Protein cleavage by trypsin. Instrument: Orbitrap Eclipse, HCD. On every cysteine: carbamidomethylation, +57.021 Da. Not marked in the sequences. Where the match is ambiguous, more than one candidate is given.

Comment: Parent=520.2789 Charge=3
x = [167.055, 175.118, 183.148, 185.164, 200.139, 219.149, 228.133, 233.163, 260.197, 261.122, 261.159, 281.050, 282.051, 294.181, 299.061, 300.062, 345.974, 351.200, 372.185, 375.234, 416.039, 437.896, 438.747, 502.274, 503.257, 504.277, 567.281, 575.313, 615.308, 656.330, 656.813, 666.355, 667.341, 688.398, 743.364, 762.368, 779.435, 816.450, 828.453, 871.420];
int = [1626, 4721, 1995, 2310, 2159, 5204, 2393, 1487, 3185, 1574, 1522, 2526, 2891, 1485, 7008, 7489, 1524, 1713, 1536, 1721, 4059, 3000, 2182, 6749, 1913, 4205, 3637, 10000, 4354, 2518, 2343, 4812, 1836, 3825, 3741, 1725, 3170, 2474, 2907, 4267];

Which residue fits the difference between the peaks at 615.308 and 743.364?
Subtraction gives 128.056, which matches the residue mass of glutamine (Q) (128.059).

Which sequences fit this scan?
ERESLQQLAEVTR
Estimated probability: 99%

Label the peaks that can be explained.
175.118 y1+, 372.185 b6++, 375.234 y3+, 504.277 y4+, 575.313 y5+, 615.308 b5+, 688.398 y6+, 743.364 b6+, 816.450 y7+, 871.420 b7+